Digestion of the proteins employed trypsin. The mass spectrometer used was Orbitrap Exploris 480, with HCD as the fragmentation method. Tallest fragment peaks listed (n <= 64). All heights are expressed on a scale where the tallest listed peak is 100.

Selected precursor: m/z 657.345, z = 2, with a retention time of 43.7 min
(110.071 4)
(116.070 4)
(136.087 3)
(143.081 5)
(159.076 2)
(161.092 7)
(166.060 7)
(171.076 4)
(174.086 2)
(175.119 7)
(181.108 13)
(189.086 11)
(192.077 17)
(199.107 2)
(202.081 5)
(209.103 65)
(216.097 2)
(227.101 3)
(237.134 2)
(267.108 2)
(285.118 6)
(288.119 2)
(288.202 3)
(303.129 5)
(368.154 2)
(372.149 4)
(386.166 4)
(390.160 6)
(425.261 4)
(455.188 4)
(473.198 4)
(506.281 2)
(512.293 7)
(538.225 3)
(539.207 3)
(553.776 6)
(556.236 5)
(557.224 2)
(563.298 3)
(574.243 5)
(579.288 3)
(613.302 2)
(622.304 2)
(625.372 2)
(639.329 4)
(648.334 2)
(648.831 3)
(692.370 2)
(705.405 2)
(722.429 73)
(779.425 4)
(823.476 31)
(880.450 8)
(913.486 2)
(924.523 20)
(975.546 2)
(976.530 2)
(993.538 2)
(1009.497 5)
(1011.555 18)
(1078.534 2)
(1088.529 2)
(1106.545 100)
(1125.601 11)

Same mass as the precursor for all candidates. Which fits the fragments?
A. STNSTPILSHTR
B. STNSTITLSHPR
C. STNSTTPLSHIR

C. Matched b and y ions stand at 10 for A, 10 for B and 15 for C.

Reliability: firm, 99%
Identified fragments:
y1	175.12
y2	288.20
y3	425.26
y4	512.29
y5	625.37
y6	722.43
y7	823.48
y8	924.52
y9	1011.56
y9 2+	506.28
y10	1125.60
y10 2+	563.30
b2	189.09
b3	303.13
b4	390.16
y6-NH3	705.41
y9-H2O	993.54
b2-H2O	171.08
b3-H2O	285.12
b4-H2O	372.15
b5-H2O	473.20
b6-H2O	574.24
a2	161.09
parent-H2O 2+	648.33
parent-NH3 2+	648.83
internal NS-CO	174.09
internal TP	199.11
internal NS	202.08
internal TN	216.10
imm H	110.07
Probable co-eluting peptide: AHPETSIGSYPR, charge 2, m/z 657.83; its peaks: b2 209.10, y5 579.29, y6 692.37, y8 880.45, y9 1009.50, y10 1106.55